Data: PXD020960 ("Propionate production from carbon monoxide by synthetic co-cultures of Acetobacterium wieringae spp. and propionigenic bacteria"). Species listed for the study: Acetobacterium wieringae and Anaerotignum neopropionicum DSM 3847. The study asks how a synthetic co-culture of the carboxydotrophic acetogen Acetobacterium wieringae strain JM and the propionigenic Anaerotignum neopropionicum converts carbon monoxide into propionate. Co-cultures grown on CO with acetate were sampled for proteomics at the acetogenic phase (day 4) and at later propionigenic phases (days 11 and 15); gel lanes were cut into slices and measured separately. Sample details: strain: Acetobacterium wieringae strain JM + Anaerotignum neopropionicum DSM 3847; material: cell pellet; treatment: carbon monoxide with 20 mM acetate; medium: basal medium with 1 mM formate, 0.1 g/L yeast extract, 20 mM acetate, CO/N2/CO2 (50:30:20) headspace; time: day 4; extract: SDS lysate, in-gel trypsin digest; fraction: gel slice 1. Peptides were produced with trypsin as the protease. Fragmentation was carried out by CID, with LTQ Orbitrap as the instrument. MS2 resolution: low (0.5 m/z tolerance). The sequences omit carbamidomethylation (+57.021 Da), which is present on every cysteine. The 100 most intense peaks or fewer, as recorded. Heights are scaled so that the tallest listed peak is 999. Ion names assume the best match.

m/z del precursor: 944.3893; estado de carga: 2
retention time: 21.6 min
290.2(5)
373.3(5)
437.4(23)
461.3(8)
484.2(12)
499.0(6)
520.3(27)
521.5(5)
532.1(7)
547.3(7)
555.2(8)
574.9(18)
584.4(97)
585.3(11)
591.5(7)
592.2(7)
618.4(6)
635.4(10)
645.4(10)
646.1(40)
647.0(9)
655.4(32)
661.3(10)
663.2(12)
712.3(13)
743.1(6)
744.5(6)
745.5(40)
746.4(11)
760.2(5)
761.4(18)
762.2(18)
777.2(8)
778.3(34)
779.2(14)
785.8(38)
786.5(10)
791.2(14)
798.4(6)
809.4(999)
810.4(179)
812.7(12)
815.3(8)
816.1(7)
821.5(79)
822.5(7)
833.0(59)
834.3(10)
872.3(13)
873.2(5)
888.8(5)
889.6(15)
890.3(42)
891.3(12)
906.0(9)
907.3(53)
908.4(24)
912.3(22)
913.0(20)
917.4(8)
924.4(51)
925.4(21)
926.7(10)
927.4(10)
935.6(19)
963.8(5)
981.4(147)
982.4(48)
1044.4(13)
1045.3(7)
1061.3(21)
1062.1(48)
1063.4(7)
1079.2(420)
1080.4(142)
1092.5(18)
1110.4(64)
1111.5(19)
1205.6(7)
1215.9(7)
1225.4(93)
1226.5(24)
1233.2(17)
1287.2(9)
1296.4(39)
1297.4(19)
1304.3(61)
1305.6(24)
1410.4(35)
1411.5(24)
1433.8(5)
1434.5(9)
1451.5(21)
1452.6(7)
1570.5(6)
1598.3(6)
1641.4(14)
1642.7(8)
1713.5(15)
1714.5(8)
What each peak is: 584.4 y4 | 585.3 y4 isotope | 646.1 b6-NH3 | 647.0 b6-NH3 isotope | 655.4 y5 | 778.3 b7 | 779.2 b7 isotope | 785.8 y14(2+) | 809.4 y7 | 810.4 y7 isotope | 821.5 y15(2+) | 890.3 b8-NH3 | 891.3 b8-NH3 isotope | 924.4 y8 | 925.4 y8 isotope | 981.4 y9 | 982.4 y9 isotope | 1061.3 b10-H2O | 1062.1 b10-NH3 | 1079.2 b10 | 1080.4 b10 isotope | 1110.4 y10 | 1111.5 y10 isotope | 1225.4 y11 | 1226.5 y11 isotope | 1296.4 y12 | 1297.4 y12 isotope | 1304.3 b13 | 1410.4 y13 | 1411.5 y13 isotope | 1451.5 b14 | 1452.6 b14 isotope
Top candidate: FVACNADEGDPGAFM(ox)DR
Chance of being right: 99%
PTMs: oxidation on M15 | Calculated mass: 1886.7563 Da | Precursor error: +4.1 ppm | Explained intensity: 77% | Cleavages seen: 12 of 16 | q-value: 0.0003